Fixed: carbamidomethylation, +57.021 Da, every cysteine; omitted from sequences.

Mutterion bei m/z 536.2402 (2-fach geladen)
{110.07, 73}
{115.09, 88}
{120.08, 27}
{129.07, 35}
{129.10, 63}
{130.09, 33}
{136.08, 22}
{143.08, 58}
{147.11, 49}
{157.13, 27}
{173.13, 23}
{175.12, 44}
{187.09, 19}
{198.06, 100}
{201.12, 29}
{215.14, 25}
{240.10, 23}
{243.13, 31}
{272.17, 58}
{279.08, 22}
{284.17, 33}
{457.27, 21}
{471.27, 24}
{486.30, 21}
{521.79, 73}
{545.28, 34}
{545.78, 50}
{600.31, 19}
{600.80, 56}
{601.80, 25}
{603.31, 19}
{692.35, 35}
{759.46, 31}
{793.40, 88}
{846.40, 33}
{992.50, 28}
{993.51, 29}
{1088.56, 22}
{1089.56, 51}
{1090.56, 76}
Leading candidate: M(+15.99)MTGGFFHK [55%] / MM(+15.99)TGGFFHK [45%]
Precursor neutral mass: 1070.466 Da
Fragment annotation (top candidate): 147.11 (y1 +K) | 284.17 (y2 +H) | 692.35 (y6) | 793.40 (y7 +T) | 279.08 (b2 +M(+15.99)M) | 129.10 (y1-H2O) | 130.09 (y1-NH3) | 110.07 (H immonium) | 120.08 (F immonium)

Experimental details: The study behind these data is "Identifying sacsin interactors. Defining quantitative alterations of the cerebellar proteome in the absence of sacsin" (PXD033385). The study covers Homo sapiens and Mus musculus. Experimental condition: strain: C57BL/6; material: cerebellum; genotype: Sacs knockout; extract: whole tissue lysate (8 M urea); method: Orbitrap Exploris 480. Proteolysis: trypsin. The method of fragmentation was HCD.